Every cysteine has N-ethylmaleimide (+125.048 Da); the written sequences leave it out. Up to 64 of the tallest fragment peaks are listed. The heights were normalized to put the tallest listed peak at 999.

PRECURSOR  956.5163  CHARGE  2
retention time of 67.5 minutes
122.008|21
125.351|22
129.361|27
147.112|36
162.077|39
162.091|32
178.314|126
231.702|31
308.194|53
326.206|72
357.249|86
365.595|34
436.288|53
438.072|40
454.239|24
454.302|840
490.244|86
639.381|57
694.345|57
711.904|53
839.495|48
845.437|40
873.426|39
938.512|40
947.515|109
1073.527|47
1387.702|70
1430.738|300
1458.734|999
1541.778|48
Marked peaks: y1 147.112, y3 357.249, y4 454.302, y7 639.381, y9 839.495, y15++ 711.904, b4 490.244, b8 873.426, b10 1073.527, b14 1387.702, b14++ 694.345, b15 1458.734, y4-H2O 436.288, a15 1430.738, parent-H2O++ 947.515, internal-PPL 308.194
Putative IDs:
#1 (+42.01)-SFGRPANTSLSLGGAPPLK (confidence 0.90)
Formula: C85H138N24O26
Explained intensity: 83%
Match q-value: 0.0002
Precursor neutral mass: 1911.018 Da
Residues the ladder does not order: S1-R4, P5-T8, S9-L10, S11-L12, P17-L18

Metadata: Species in the dataset: Yarrowia lipolytica and Rhodotorula toruloides. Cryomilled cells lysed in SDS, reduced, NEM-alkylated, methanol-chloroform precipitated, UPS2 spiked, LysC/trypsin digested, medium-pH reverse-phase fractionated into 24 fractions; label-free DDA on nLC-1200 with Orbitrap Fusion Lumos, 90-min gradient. Experimental condition: strain: IFO0880; material: cells; method: label-free data-dependent acquisition, Orbitrap Fusion Lumos. Protease for the digest: trypsin. For these spectra the fragmentation method was HCD.